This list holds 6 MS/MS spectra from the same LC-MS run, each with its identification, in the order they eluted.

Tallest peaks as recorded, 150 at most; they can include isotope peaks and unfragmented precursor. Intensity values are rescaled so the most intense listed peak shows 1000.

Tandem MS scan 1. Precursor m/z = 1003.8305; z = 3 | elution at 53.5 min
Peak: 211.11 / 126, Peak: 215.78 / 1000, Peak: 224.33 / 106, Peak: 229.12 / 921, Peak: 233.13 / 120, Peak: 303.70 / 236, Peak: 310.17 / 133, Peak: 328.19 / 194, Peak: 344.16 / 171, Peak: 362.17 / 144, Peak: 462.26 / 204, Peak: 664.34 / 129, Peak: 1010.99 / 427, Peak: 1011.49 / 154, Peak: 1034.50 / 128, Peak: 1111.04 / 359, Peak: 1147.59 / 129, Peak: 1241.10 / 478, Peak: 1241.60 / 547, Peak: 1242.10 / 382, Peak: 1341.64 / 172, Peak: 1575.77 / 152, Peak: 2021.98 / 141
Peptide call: EVVSNPYTVGETASNGEKLQNQTTTVDK
Reliability: 0.90
Lower-ranked matches: none found
Mods: none
Identified fragments:
b2-H2O+	211.11
b2+	229.12
b3-H2O+	310.17
b3+	328.19
int. PYT-H2O	344.16
int. PYT	362.17
y4+	462.26
y6+	664.34
y19++	1010.99
y19++ M+1	1011.49
y9+	1034.50
y21++	1111.04
y10+	1147.59
y23++	1241.10
y23++ M+1	1241.60
y23++ M+2	1242.10
y25++	1341.64
y14+	1575.77

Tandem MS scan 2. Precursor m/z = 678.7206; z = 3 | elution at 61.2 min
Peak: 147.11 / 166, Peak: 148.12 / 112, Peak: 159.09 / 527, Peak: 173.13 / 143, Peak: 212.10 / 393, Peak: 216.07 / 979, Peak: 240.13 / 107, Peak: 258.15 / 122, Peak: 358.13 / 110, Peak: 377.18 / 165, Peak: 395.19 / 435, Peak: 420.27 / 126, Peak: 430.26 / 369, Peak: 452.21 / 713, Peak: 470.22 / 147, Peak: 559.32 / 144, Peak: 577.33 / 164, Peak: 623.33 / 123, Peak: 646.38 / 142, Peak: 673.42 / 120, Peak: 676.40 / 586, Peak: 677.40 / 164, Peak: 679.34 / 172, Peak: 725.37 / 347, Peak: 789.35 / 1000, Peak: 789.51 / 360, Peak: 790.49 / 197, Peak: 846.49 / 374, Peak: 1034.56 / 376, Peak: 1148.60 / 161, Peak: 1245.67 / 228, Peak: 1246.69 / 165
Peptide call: KFTSIVLPNSTSIEKIEK
Reliability: 0.90
Lower-ranked matches: none found
Mods: none
Identified fragments:
y1+	147.11
y2-H2O+	258.15
b5-H2O+	559.32
b5+	577.33
y11++	623.33
y5+	646.38
b6+	676.40
b6+ M+1	677.40
y7+	846.49
y9+	1034.56
y10+	1148.60
y11+	1245.67

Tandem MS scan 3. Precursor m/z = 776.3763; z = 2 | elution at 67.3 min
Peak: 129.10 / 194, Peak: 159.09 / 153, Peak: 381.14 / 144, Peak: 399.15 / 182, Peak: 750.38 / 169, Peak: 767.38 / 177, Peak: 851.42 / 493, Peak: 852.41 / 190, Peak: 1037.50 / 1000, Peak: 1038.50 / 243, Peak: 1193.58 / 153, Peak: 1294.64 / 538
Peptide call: QETGVWTFETTPR
Reliability: 0.90
Lower-ranked matches: none found
Mods: none
Identified fragments:
immonium W	159.09
b4-NH3+	399.15
y6+	750.38
y7+	851.42
y7+ M+1	852.41
y8+	1037.50
y8+ M+1	1038.50
y10+	1193.58
y11+	1294.64

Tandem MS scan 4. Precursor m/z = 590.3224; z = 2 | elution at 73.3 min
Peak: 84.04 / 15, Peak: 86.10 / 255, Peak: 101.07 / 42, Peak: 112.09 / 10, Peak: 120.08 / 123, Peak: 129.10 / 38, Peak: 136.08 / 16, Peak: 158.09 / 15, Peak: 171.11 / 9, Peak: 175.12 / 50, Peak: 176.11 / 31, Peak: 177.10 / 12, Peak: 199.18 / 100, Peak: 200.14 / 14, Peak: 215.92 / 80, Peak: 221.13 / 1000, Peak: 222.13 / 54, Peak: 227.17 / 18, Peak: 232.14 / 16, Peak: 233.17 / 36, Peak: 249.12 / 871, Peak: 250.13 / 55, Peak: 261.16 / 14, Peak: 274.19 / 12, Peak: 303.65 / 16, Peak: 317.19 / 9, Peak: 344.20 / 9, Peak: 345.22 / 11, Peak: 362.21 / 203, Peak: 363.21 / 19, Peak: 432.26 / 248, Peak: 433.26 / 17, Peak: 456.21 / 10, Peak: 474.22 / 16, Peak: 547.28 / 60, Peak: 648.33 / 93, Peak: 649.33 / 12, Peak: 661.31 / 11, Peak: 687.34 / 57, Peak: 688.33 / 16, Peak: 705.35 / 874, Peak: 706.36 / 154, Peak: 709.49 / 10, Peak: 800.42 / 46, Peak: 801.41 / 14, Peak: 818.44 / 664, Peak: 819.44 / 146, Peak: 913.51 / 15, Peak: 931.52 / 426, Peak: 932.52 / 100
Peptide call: TFLLGTDSLGR
Reliability: 0.99
Lower-ranked matches: none found
Mods: none
Identified fragments:
immonium L/I	86.10
immonium R-NH3	112.09
immonium F	120.08
y1-NH3+	158.09
int. LG	171.11
y1+	175.12
int. LL-CO	199.18
a2+	221.13
a2+ M+1	222.13
int. LL	227.17
y2+	232.14
int. FL-CO	233.17
b2+	249.12
b2+ M+1	250.13
int. FL	261.16
b3-H2O+	344.20
y3+	345.22
b3+	362.21
b3+ M+1	363.21
y4+	432.26
y4+ M+1	433.26
y5+	547.28
y6+	648.33
y7-H2O+	687.34
y7-NH3+	688.33
y7+	705.35
y7+ M+1	706.36
y8-H2O+	800.42
y8-NH3+	801.41
y8+	818.44
y8+ M+1	819.44
y9-H2O+	913.51
y9+	931.52
y9+ M+1	932.52

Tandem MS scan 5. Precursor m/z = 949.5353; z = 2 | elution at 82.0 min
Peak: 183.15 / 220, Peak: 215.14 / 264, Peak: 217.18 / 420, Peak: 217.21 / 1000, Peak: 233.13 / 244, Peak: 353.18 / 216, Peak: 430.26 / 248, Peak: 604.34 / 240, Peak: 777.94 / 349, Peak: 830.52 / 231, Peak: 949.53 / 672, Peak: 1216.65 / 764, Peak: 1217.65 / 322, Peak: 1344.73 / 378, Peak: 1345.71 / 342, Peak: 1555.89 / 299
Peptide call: ELTPIKEQEIISQLTR
Reliability: 0.90
Lower-ranked matches: none found
Mods: none
Identified fragments:
a2+	215.14
y5+	604.34
y13++	777.94
y7+	830.52
parent++	949.53
y10+	1216.65
y10+ M+1	1217.65
y11+	1344.73

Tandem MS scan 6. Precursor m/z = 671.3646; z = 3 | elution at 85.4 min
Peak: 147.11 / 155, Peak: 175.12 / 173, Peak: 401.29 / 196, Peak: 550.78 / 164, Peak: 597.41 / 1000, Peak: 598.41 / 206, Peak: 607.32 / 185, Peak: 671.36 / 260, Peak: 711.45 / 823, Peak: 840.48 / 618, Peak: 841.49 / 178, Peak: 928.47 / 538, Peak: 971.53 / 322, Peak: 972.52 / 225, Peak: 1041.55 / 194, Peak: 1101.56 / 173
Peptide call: DKVGAAISEGIMENPVIIR
Reliability: 0.90
Lower-ranked matches: none found
Mods: none
Identified fragments:
y1+	175.12
y3+	401.29
y5+	597.41
y5+ M+1	598.41
y6+	711.45
y7+	840.48
y7+ M+1	841.49
b10+	928.47
y8+	971.53
b11+	1041.55

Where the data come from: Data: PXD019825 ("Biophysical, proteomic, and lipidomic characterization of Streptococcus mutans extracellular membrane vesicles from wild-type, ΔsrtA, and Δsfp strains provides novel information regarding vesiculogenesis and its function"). Species: Streptococcus mutans serotype C. Recorded for this sample: material: cytoplasmic membrane; medium: Terleckyj defined medium; genotype: sfp deletion. Protease: trypsin. The instrument in this experiment was Q Exactive HF.